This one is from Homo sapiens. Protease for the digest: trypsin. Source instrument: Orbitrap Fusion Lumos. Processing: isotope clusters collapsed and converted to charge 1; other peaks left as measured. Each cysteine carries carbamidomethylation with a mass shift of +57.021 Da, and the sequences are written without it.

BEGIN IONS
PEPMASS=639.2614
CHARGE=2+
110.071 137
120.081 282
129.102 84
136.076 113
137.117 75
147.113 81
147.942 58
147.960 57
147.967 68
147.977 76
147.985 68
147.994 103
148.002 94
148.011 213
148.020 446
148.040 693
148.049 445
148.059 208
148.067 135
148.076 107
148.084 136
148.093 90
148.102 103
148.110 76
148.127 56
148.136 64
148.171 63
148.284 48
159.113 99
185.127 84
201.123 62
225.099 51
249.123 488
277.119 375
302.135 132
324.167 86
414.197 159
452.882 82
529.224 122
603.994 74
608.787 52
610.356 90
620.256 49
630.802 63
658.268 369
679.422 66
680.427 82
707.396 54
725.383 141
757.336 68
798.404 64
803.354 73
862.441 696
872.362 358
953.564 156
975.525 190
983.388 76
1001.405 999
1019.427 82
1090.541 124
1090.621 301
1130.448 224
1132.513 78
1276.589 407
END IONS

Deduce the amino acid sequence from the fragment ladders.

The precursor, m/z 639.2614 with charge state 2+, has neutral mass 1276.508 Da.

y ladder from the C-terminus, baseline water + proton = 19.018:
y1 185.127: +166.109 = R(+10.01)
y 414.197: +229.070 = a gap, perhaps D + N
y 529.224: +115.027 = D
y 658.268: +129.044 = E
y 757.336: +99.068 = V
y 872.362: +115.026 = D
y 1001.405: +129.043 = E
y 1130.448: +129.043 = E
Taking the last y ion from MH+ leaves 147.07 = F

b fragments, read from the N-terminus, starting with one proton (1.007):
b2 277.119: +276.112 = a gap, perhaps E + F
b 620.256: +343.137 = an unresolved gap

Result: FEEDVED[229.070 Da]R[+10.0083], incomplete where a mass is shown.

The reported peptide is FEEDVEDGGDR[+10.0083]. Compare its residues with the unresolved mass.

229.070 = GGD (calculated 229.070)
Peptide mass: 1276.508 Da (calculated).

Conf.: confident
What each peak is:
185.127	y1+
414.197	y4+
529.224	y5+
658.268	y6+
757.336	y7+
872.362	y8+
1001.405	y9+
1130.448	y10+
277.119	b2+
620.256	b5+
983.388	y9-H2O+
249.123	a2+
120.081	imm F